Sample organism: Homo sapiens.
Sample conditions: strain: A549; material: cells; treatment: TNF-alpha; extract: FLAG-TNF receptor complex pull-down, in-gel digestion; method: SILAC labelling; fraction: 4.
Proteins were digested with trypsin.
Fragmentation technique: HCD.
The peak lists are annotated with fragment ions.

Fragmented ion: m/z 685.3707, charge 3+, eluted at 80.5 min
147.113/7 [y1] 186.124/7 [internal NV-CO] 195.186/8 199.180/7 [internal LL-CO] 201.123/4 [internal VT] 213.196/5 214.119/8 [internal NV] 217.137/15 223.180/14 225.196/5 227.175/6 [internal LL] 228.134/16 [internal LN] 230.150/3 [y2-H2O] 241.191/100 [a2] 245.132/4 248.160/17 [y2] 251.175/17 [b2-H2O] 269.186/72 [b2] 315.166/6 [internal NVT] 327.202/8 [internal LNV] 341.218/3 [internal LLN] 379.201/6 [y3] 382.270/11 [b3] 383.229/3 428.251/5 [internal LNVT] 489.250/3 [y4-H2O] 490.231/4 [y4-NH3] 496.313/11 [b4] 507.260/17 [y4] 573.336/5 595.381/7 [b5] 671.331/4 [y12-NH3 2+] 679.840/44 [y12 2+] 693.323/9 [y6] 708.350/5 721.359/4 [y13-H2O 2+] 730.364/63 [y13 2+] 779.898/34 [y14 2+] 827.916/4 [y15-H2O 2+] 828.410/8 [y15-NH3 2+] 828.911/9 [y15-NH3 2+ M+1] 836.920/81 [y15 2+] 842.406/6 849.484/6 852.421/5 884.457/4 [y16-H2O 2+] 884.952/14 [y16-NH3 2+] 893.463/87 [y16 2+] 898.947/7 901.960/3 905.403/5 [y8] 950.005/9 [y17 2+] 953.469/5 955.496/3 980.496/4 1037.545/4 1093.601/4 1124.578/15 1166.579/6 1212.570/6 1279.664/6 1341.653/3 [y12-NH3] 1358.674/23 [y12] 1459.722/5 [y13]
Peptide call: [Acetyl]-LLLNVTPTVRPDADQMTK - confident
Theoretical neutral mass: 2053.0878 Da
Organism: Homo sapiens
Precursor neutral mass: 2053.090 Da
Residues the ladder does not order: P7-R10, P11-D12, A13-D14